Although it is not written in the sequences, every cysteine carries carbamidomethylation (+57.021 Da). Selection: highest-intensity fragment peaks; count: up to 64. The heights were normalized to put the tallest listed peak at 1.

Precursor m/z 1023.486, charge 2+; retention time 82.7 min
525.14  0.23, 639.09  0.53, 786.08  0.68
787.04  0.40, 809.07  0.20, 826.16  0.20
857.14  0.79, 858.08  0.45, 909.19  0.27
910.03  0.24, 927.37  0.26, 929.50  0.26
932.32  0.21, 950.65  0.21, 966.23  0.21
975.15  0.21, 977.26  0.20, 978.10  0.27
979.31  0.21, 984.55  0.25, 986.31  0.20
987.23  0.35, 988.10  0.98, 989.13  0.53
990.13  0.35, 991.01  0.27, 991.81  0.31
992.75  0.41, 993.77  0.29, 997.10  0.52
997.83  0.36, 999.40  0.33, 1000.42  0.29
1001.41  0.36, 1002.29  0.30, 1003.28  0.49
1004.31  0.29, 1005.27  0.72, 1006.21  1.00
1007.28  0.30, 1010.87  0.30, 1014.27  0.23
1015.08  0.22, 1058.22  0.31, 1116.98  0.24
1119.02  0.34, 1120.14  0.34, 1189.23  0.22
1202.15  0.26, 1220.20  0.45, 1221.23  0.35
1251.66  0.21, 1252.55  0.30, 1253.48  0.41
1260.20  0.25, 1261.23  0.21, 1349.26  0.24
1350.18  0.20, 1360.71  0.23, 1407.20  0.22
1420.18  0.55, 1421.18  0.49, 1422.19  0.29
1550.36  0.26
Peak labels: 525.14 [y4]; 639.09 [y5]; 786.08 [y6]; 787.04 [y6 13C]; 809.07 [b8-NH3]; 826.16 [b8]; 857.14 [y7]; 858.08 [y7 13C]; 909.19 [b9-H2O]; 927.37 [b9]; 988.10 [y8]; 989.13 [y8 13C]; 1014.27 [parent-H2O 2+]; 1058.22 [b10]; 1119.02 [y9]; 1189.23 [b11]; 1202.15 [y10-H2O]; 1220.20 [y10]; 1221.23 [y10 13C]; 1260.20 [b12]; 1261.23 [b12 13C]; 1349.26 [y11]; 1350.18 [y11 13C]; 1407.20 [b13]; 1420.18 [y12]; 1421.18 [y12 13C]
Top hit: VGINEIAETMMAFNTNYK (0.99)
Molecular formula: C89H140N22O29S2; Calculated monoisotopic mass: 2044.9598 Da; Cleavages seen: 9 of 17; Precursor neutral mass: 2044.957 Da; Stretches of unproven order: V1-I6, T15-K18

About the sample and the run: For digestion, trypsin was used. For these spectra the fragmentation method was CID. MS2 resolution: low (0.5 m/z tolerance).